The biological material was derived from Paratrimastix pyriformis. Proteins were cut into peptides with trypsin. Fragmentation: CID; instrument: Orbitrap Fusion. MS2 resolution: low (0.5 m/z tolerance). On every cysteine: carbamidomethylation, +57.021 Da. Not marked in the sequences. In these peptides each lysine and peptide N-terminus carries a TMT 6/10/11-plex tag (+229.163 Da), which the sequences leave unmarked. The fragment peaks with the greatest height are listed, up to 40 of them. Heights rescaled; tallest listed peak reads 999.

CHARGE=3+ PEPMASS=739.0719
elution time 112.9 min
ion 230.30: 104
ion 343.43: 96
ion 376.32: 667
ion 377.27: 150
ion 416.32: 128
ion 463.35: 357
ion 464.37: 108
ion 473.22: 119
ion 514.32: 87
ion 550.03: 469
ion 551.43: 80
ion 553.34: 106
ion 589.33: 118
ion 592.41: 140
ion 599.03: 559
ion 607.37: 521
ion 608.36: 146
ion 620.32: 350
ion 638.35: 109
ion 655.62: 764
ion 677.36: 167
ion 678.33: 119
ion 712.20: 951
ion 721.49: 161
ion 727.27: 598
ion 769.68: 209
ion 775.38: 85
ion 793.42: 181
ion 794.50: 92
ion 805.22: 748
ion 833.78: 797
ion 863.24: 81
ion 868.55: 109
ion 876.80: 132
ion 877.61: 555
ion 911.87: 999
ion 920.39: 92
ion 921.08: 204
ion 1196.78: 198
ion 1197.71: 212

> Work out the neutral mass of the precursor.
That works out to 2214.194 Da: (m/z − 1.00728) × 3.

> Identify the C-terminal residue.
K (lysine).

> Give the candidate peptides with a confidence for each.
VQEYQYGVLIDAGSSK
Certainty: 99%

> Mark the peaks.
376.32 y1 | 463.35 y2 | 607.37 y4 | 793.42 y6 | 1196.78 b8 | 599.03 b8^2 | 655.62 b9^2 | 712.20 b10^2 | 769.68 b11^2 | 805.22 b12^2 | 833.78 b13^2 | 876.80 b14^2 | 920.39 b15^2 | 589.33 y4-18 | 775.38 y6-18 | 377.27 y1 M+1 | 464.37 y2 M+1 | 608.36 y4 M+1 | 794.50 y6 M+1

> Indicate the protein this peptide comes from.
Ectonucleoside triphosphate diphosphohydrolase 3 (PAPYR_10223, A0ABQ8U6D5), residues 17 to 32.